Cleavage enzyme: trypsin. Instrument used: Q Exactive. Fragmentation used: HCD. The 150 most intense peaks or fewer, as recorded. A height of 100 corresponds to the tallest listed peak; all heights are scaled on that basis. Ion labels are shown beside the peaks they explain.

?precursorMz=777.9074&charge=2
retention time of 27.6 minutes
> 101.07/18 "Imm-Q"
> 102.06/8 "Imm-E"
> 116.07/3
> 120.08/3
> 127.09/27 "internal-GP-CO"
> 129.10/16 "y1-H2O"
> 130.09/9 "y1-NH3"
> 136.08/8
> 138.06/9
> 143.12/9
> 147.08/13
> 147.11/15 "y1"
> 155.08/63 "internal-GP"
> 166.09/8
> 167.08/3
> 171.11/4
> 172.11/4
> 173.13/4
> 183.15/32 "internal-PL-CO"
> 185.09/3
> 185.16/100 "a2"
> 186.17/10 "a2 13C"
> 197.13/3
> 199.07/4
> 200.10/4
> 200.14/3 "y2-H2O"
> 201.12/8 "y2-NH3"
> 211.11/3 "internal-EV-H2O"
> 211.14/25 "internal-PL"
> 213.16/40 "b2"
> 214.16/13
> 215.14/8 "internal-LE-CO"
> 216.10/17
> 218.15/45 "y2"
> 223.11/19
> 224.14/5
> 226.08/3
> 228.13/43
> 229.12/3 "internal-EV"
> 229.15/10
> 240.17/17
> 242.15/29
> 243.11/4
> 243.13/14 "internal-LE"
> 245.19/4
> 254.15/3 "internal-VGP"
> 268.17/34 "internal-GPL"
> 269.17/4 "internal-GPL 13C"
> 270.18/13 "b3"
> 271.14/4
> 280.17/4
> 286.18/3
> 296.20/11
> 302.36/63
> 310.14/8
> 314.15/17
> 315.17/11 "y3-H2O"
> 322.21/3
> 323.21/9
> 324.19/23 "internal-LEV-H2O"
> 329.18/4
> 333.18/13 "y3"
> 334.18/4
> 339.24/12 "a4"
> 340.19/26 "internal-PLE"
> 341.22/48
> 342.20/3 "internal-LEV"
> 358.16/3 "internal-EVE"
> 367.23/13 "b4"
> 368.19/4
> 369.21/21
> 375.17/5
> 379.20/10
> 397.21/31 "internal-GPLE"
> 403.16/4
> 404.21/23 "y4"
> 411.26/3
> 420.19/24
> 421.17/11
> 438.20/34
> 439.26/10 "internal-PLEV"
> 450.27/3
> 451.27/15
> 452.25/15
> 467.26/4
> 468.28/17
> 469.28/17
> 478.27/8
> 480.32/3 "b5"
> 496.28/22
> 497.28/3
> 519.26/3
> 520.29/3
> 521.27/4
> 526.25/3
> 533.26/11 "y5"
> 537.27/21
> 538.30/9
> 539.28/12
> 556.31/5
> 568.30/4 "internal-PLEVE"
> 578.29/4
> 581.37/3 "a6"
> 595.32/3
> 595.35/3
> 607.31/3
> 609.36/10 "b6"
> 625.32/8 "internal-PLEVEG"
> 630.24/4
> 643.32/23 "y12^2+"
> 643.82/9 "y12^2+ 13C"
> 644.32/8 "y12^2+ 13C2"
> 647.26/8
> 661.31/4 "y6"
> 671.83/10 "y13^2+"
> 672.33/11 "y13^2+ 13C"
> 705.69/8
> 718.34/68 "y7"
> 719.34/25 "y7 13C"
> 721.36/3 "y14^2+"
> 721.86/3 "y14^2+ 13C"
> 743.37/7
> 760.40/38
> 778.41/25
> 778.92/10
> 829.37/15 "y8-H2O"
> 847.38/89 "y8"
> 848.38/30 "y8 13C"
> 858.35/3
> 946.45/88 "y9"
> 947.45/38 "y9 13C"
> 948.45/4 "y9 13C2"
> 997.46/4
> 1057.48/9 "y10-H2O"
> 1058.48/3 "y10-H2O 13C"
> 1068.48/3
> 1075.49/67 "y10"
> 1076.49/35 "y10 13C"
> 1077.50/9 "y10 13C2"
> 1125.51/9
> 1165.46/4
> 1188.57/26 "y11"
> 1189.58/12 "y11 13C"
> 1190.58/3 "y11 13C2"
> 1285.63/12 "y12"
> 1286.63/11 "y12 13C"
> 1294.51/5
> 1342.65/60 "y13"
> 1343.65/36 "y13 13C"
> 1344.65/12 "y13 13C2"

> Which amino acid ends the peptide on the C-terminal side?
K = lysine.

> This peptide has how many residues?
15 amino acid residues.

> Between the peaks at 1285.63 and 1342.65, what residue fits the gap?
gap=57.02; residue=glycine (G); residue mass=57.02

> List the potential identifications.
{"IVGPLEVEGQEADAK": 0.99}

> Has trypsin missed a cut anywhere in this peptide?
None present.

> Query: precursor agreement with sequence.
theoretical_mz=777.9041; error=+4.2 ppm.

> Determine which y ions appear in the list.
y1, y2, y3, y4, y5, y6, y7, y8, y9, y10, y11, y12, y13 and y14.

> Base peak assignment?
Peak m/z 185.16 -> a2: the first 2 residues (IV), charge 1+, minus CO.